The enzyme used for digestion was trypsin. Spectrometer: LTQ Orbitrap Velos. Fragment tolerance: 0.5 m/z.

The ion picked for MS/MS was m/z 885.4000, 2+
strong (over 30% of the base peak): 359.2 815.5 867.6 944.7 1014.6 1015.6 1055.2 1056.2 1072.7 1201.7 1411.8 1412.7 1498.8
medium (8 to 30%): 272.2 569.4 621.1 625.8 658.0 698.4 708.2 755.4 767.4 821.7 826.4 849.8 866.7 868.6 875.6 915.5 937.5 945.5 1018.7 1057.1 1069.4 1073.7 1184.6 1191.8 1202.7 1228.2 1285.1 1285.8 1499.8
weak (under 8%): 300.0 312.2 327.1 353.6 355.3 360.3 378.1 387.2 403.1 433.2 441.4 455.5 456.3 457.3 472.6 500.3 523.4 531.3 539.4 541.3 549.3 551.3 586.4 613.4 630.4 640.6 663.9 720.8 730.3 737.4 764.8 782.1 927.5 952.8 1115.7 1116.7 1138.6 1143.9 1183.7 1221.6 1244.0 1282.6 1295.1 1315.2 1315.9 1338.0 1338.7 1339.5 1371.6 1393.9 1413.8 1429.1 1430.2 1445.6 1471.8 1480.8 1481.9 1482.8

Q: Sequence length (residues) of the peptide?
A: The peptide is 17 residues long.

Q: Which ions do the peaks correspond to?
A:
* 272.2 = y_2 +PR
* 359.2 = y_3 +S
* 472.6 = y_4 +L
* 586.4 = y_5 +N
* 815.5 = y_7 +ND
* 944.7 = y_8 +E
* 1015.6 = y_9 +A
* 1072.7 = y_10 +G
* 1201.7 = y_11 +E
* 658.0 = y_12^2+ +I
* 569.4 = b_6
* 698.4 = b_7 +E
* 755.4 = b_8 +G
* 826.4 = b_9 +A
* 1069.4 = b_11 +EN
* 1184.6 = b_12 +D
* 1411.8 = b_14 +NL
* 1498.8 = b_15 +S
* 1183.7 = y_11-H2O
* 551.3 = b_6-H2O
* 737.4 = b_8-H2O
* 937.5 = b_10-H2O
* 1480.8 = b_15-H2O
* 541.3 = a_6
* 360.3 = y_3 M+1
* 945.5 = y_8 M+1
* 1073.7 = y_10 M+1
* 1202.7 = y_11 M+1
* 1412.7 = b_14 M+1
* 1499.8 = b_15 M+1

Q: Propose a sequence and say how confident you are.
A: [Gln->pyro-Glu]-QTGGEIEGAENDNLSPR
Confidence: near certain, 99%

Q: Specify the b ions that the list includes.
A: b6, b7, b8, b9, b11, b12, b14 and b15.

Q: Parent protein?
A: Heat shock family protein (D5086_0000268210, A0A4U5NKM0), residues 190 to 206.